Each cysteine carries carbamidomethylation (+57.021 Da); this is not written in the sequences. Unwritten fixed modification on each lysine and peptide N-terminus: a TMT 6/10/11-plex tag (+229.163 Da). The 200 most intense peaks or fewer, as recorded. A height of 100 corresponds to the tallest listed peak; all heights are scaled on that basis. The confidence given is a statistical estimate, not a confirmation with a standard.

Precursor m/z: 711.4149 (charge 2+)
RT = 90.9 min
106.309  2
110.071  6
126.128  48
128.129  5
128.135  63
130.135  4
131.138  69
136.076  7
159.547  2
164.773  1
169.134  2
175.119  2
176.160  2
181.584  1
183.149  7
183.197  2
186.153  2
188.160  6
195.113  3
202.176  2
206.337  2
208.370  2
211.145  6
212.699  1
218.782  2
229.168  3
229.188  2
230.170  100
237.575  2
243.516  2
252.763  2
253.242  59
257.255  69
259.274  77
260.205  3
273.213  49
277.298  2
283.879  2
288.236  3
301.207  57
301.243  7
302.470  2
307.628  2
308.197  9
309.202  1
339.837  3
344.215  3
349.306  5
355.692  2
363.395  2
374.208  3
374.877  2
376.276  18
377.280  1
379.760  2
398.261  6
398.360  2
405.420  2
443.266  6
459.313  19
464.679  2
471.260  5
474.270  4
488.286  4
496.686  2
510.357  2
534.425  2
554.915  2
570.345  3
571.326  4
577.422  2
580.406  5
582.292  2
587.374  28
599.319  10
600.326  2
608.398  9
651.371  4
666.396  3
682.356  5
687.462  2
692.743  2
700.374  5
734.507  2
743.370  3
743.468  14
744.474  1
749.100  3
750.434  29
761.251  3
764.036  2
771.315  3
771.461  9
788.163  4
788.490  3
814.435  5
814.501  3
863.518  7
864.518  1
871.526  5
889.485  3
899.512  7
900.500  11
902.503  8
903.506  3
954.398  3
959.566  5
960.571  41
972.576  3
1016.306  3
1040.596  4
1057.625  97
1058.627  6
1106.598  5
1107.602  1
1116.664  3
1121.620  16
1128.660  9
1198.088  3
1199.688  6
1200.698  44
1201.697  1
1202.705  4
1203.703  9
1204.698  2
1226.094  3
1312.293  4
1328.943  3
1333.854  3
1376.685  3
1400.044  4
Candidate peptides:
#1 APPLYQM[Oxidation]K	0.98
Modifications: oxidation on M7
Calculated monoisotopic mass: 1420.8154 Da
Intensity explained: 56%
Cleavages seen: 6 of 7
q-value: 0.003
Protein match: 60S ribosomal protein L18a (MGAL_10B061238, A0A8B6F3Z0)
Position in protein: 24-31
Protein's organism: Mytilus galloprovincialis
Peaks accounted for: y1 (376.276), y3 (651.371), y4 (814.435), y7 (1121.620), b1 (301.207), b2 (398.261), b4 (608.398), b5 (771.461), b6 (899.512), y2-CH4SO (459.313), y3-CH4SO (587.374), y4-CH4SO (750.434), y5-CH4SO (863.518), y6-CH4SO (960.571), y7-CH4SO (1057.625), a1 (273.213), a4 (580.406), a5 (743.468), a6 (871.526), imm. Y (136.076), whole tag (230.170), reporter (126.128), reporter (128.129), reporter (128.135), reporter (130.135), reporter (131.138), y1 isotope (377.280), a5 isotope (744.474), y5-CH4SO isotope (864.518), y7-CH4SO isotope (1058.627)

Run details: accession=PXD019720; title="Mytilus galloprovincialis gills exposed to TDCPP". Material from Mytilus galloprovincialis was analysed. Recorded for this sample: run type: fraction series; material: gills; mixed conditions: control, solvent control (acetone) and TDCPP 10 µg/L at 7 and 28 days; extract: high pH reversed-phase peptide fraction; fraction: fraction 7. Peptides were generated by digestion with trypsin. Mass spectrometer used: LTQ Orbitrap Elite.